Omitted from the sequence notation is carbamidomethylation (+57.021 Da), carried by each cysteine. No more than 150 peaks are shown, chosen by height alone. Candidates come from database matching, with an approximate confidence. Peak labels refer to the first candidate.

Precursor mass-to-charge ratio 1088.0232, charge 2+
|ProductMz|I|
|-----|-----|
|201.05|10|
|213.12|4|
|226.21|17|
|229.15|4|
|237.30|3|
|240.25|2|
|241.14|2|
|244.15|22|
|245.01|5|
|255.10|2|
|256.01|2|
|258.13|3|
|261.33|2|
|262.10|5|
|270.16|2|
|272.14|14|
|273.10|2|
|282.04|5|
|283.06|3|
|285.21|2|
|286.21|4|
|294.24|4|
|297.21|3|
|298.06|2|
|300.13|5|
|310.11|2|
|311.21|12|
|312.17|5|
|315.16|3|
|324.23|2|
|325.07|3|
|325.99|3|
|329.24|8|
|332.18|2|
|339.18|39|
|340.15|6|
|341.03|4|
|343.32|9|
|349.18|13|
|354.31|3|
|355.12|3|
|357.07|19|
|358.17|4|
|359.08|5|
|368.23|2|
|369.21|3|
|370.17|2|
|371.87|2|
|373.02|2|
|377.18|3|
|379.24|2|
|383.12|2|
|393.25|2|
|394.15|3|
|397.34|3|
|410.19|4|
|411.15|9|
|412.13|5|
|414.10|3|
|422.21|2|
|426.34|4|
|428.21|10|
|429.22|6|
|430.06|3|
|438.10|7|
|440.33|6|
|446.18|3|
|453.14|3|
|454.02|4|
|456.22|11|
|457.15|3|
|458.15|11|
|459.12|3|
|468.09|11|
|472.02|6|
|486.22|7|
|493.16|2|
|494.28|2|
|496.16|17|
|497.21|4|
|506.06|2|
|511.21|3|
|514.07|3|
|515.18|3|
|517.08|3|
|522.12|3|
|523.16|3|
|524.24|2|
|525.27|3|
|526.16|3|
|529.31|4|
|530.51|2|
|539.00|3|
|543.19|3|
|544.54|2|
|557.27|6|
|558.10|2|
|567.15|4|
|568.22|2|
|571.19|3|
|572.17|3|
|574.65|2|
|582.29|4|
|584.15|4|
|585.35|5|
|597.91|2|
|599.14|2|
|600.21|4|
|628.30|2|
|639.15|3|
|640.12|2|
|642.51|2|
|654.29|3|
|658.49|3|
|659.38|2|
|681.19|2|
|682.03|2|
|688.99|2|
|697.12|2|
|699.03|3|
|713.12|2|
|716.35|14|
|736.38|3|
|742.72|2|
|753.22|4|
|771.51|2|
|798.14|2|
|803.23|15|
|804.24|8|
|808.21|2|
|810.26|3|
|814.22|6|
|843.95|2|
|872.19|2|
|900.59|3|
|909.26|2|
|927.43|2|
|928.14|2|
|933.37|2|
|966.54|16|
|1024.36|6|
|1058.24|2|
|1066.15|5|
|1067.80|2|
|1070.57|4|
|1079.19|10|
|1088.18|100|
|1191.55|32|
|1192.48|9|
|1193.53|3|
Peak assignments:
mz,ion
262.10,y2
349.18,y3
496.16,y4
716.35,y6
803.23,y7
1191.55,y10
244.15,b3
357.07,b4
456.22,b5
585.35,b6
814.22,b9
927.43,b10
332.18,y3-NH3
226.21,b3-H2O
339.18,b4-H2O
329.24,a4
428.21,a5
557.27,a6
1079.19,prec-H2O(2+)
358.17,b4 iso1
457.15,b5 iso1
497.21,y4 iso1
804.24,y7 iso1
1192.48,y10 iso1
Candidates:
- GVSIVEGGDIGPQYSGYFSSR (confidence 0.99)
Theoretical neutral mass: 2174.0280 Da
Error: +1.8 ppm
Backbone bonds with an ion: 12 of 20
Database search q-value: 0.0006
Source protein: Cell wall-binding protein YqgA (yqgA, P54484)
Position in protein: 79-99
Protein's organism: Bacillus subtilis
Measured neutral mass: 2174.032 Da
Peptide ends: one end was not made by the enzyme

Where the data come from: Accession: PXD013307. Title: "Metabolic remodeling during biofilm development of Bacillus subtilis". This one is from Bacillus subtilis subsp. subtilis NCIB 3610 = ATCC 6051 = DSM 10. Sample details: strain: NCIB 3610; material: pellicle biofilm cells; time: 28 h. Digested with trypsin. Precursor fragmentation: HCD. Fragment m/z values are accurate only to about 0.5.